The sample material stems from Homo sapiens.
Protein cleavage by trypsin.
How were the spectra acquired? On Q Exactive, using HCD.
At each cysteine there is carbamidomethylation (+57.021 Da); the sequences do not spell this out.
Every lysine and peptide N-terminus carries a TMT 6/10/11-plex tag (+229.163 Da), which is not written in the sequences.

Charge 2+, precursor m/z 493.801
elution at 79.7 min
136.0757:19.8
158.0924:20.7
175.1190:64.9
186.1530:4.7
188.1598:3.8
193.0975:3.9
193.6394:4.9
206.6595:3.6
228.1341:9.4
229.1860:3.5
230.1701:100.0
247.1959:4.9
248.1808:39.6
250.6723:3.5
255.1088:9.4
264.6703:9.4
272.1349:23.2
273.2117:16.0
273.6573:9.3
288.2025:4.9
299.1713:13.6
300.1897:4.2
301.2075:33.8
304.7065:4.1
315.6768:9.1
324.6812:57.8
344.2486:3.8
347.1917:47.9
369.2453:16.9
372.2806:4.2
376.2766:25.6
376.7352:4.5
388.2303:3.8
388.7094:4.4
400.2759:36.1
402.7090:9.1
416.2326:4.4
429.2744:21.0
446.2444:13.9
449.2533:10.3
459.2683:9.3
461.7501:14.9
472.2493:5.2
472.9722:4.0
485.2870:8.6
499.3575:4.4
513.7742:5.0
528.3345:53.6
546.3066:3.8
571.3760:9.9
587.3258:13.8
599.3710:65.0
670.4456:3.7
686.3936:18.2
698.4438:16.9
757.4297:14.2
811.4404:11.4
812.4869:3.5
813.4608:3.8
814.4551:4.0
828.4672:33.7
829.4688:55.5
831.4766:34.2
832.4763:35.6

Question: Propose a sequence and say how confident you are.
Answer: AVQAVNR - 99%

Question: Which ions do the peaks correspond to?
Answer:
* 158.0924 = y1-NH3
* 175.1190 = y1
* 230.1701 = tag ion
* 272.1349 = y2-NH3
* 273.2117 = a1
* 299.1713 = int(VQA)
* 301.2075 = b1
* 372.2806 = a2
* 388.2303 = y3
* 400.2759 = b2
* 459.2683 = y4
* 485.2870 = p-NH3++
* 528.3345 = b3
* 571.3760 = a4
* 587.3258 = y5
* 599.3710 = b4
* 670.4456 = a5
* 686.3936 = y6
* 698.4438 = b5
* 812.4869 = b6

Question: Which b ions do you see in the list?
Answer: b1, b2, b3, b4, b5 and b6.